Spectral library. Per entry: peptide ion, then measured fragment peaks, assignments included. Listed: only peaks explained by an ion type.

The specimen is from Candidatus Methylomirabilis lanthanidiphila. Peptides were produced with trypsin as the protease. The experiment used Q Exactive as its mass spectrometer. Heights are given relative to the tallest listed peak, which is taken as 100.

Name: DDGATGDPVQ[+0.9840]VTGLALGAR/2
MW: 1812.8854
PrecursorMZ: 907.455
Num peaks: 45
159.076 2 TG internal
169.133 6 PV-CO internal
173.056 1 DG internal
173.092 2 AT internal
175.119 5 y1
197.128 4 PV internal
203.065 1 a2
212.103 2 GAT-H2O internal
230.113 2 GAT internal
231.061 7 b2
244.092 3 DGA internal
246.156 1 y2
270.072 2 b3-H2O
274.103 6 TGD internal
288.083 24 b3
303.177 6 y3
326.170 4 PVQ[+0.9840] internal
331.125 4 a4
341.109 3 b4-H2O
345.140 4 DGAT internal
359.120 10 b4
416.261 5 y4
425.241 2 PVQ[+0.9840]V internal
432.171 1 a5
442.157 5 b5-H2O
460.167 5 b5
487.300 9 y5
499.177 3 b6-H2O
517.187 1 b6
600.381 2 y6
614.203 6 b7-H2O
632.217 6 b7
657.404 14 y7
758.452 27 y8
810.327 1 b9-H2O
828.337 2 b9
857.521 23 y9
968.553 3 y10-H2O
986.567 24 y10
1085.639 6 y11
1164.684 4 y12-H2O
1182.686 100 y12
1297.714 7 y13
1354.733 19 y14
1455.784 8 y15
How sure: very strong

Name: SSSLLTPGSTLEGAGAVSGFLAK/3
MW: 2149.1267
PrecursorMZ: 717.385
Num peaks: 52
129.102 27 y1-H2O
130.086 14 y1-NH3
143.118 10 AV-CO internal
147.113 21 y1
155.082 10 PG internal
171.113 10 AV internal
187.144 9 LT-CO internal
197.129 9 LT-H2O internal
199.181 8 LL-CO internal
201.124 19 y2-NH3
215.139 19 LT internal
218.150 28 y2
227.175 7 LL internal
228.134 9 GAV internal
242.114 10 PGS internal
243.134 11 LE internal
244.093 40 b3-H2O
257.125 11 GAGA internal
262.104 13 b3
292.129 12 SGF internal
314.208 7 y3-NH3
318.181 6 GFL internal
331.234 19 y3
343.162 12 TPGS internal
347.193 10 a4
357.177 36 b4-H2O
375.188 17 b4
405.214 7 SGFL internal
415.254 6 SLLT internal
452.250 8 y10-NH3++
456.245 10 PGSTL internal
460.280 8 a5
470.263 16 b5-H2O
488.276 14 b5
535.328 29 y5
571.311 19 b6-H2O
585.287 25 PGSTLE internal
589.319 17 b6
622.357 76 y6
721.424 49 y7
792.461 23 y8
830.436 8 b9
849.483 100 y9
920.525 14 y10
977.541 78 y11
1088.575 10 y12-H2O
1106.586 40 y12
1219.673 10 y13
1320.718 8 y14
1464.777 6 y16
1561.808 49 y17
1662.883 12 y18
How sure: very strong